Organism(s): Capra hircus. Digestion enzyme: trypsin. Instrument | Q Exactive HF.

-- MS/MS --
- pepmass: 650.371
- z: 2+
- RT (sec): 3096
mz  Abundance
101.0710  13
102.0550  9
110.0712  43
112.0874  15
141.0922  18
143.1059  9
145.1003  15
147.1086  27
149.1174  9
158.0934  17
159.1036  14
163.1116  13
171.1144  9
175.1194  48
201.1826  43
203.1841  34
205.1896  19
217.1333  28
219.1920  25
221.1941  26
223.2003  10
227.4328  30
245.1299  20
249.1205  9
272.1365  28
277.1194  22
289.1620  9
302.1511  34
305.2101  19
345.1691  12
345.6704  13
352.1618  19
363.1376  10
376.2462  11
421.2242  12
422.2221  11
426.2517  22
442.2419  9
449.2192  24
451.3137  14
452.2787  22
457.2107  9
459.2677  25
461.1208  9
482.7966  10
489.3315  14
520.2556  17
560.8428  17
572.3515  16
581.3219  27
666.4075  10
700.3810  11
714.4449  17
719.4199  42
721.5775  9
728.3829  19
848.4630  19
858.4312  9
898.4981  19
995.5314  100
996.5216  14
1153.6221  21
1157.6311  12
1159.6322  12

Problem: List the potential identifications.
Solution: [+304.2054]-FEFLGINR (confidence 0.99)

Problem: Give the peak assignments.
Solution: 102.0550: E immonium | 112.0874: R-17 immonium | 158.0934: y1-17 | 175.1194: y1 | 272.1365: y2-17 | 289.1620: y2 | 305.2101: tag ion | 442.2419: y4-17 | 452.2787: b1 | 459.2677: y4 | 572.3515: y5 | 581.3219: b2 | 719.4199: y6 | 848.4630: y7 | 898.4981: b5

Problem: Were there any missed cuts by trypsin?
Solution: No, none.

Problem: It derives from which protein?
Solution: Formin-binding protein 4 (A0A8C2RL76), residues 510 to 517 (other genes whose proteins hold it: 2).

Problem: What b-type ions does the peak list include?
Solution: b1, b2 and b5.